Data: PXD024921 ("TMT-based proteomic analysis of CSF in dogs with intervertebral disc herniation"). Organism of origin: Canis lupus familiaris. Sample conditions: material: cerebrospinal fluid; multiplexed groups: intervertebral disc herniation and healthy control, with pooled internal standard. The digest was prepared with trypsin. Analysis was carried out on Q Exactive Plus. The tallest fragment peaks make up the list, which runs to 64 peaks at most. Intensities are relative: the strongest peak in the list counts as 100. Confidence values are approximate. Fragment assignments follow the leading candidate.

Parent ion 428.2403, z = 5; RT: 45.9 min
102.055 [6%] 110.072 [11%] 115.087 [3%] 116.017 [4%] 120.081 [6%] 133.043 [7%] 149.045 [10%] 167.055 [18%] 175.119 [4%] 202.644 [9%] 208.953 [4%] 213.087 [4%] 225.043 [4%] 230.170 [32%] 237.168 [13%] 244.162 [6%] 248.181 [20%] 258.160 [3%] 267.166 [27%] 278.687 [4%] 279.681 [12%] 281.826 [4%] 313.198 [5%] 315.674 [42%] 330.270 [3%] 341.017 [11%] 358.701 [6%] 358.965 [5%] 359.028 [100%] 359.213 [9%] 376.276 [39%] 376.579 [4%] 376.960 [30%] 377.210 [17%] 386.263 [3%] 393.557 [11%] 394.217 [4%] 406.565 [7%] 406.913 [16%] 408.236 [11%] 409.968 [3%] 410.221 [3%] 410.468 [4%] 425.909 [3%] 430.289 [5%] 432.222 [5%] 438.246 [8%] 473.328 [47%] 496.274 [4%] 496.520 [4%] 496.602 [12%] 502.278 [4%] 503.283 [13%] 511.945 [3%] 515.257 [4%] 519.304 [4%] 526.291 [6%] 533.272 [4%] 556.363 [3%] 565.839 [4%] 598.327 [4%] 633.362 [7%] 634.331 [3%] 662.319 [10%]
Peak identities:
* 376.276 = y1 +K[TMT6plex]
* 473.328 = y2 +P
* 237.168 = y2(2+)
* 633.362 = y3 +C[Carbamidomethyl]
* 598.327 = y8(2+)
* 503.283 = y11(3+) +GRV
* 258.160 = b2(2+) +[TMT6plex]-RE
* 315.674 = b3(2+) +N[Deamidated]
* 281.826 = b5(3+) +GR
* 502.278 = b11(3+)
* 313.198 = int(GRV)
* 102.055 = imm. E
* 133.043 = imm. C(cam)
* 230.170 = tag ion
Best match: [TMT6plex]-REN[Deamidated]GRVPRPPDC[Carbamidomethyl]PK[TMT6plex]
Est. probability: 98%
Could also be: none in contention
PTMs: a TMT 6/10/11-plex tag on the N-terminus, deamidation on N3, carbamidomethylation on C12 and a TMT 6/10/11-plex tag on K14
Elemental formula: C85[13C]8H155N27[15N]2O26S
Cleavages seen: 7 of 13
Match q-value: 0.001
Observed mass: 2136.165 Da
Order taken from the database: R1-E2, G4-R5, P7-D11